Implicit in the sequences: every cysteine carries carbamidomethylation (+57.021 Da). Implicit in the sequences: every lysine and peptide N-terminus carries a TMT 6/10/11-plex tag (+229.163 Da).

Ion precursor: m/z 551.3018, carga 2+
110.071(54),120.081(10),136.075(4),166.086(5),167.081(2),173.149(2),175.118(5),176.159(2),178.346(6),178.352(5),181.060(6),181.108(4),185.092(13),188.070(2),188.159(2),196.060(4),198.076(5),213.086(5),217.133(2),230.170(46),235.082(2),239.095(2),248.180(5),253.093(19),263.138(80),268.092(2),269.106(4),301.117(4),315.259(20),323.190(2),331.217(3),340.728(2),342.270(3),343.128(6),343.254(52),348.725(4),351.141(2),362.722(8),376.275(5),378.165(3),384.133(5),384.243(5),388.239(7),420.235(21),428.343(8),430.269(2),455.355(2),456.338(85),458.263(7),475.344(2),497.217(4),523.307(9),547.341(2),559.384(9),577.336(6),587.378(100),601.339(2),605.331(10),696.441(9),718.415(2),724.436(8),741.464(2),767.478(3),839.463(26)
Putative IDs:
1. IIMHDPF: 95%
Mods: only the fixed ones
Theoretical neutral mass: 1100.5891 Da
Share of listed intensity explained: 79%
Bond coverage: 6 of 6
Specificity: one end was not made by the enzyme
Residues the ladder does not order: none
Interpreted peaks: 110.071 = immonium H; 120.081 = immonium F; 166.086 = y1; 185.092 = int(DP-28); 213.086 = int(DP); 230.170 = cleaved tag; 253.093 = int(HD); 263.138 = y2; 269.106 = int(MH); 315.259 = a1; 343.254 = b1; 362.722 = b4^2; 378.165 = y3; 384.133 = int(MHD); 420.235 = b5^2; 428.343 = a2; 456.338 = b2; 497.217 = y4-18; 559.384 = a3; 587.378 = b3; 696.441 = a4; 724.436 = b4; 839.463 = b5

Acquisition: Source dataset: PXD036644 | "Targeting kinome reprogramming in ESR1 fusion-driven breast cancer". The study covers Homo sapiens and Mus musculus. Sample details: material: patient-derived xenograft tumor; clinical group: ER-positive breast cancer; fraction: 04. The protease here was trypsin. Instrument: LTQ Orbitrap; fragmentation: HCD.